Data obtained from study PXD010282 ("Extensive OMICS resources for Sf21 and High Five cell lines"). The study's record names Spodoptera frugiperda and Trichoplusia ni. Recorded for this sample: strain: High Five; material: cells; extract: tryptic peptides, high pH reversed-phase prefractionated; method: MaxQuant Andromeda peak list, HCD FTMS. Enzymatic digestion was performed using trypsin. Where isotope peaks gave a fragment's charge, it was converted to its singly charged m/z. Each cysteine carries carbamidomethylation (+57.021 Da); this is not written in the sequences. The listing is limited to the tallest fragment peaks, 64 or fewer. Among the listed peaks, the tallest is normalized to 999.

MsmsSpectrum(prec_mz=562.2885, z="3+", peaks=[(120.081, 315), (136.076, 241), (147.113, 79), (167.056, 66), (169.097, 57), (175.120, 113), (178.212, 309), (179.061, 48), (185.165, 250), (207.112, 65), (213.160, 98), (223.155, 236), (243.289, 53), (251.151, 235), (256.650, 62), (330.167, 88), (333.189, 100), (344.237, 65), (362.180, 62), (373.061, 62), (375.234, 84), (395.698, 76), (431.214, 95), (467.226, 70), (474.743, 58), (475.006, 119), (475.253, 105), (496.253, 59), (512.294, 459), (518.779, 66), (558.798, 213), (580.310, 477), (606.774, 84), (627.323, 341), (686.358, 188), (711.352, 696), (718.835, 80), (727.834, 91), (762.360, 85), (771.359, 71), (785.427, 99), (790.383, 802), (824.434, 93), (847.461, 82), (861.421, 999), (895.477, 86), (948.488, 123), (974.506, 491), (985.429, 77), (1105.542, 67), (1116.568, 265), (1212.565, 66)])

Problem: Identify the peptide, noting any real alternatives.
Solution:
1) HLESLMIAYDHTVR 99%

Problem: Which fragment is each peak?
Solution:
imm Y	136.076
y1	175.120
a2	223.155
b2	251.151
y4++	256.650
int LES	330.167
b3-H2O	362.180
y3	375.234
y6++	395.698
y7++	431.214
b4	467.226
y4	512.294
b5	580.310
y5	627.323
b6	711.352
y6	790.383
b7	824.434
y7	861.421
b8	895.477
y8	974.506
y9	1105.542

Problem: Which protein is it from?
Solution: DNA-directed RNA polymerase subunit (LOC113498815, A0A7E5W2L6, Trichoplusia ni), residues 973 to 986.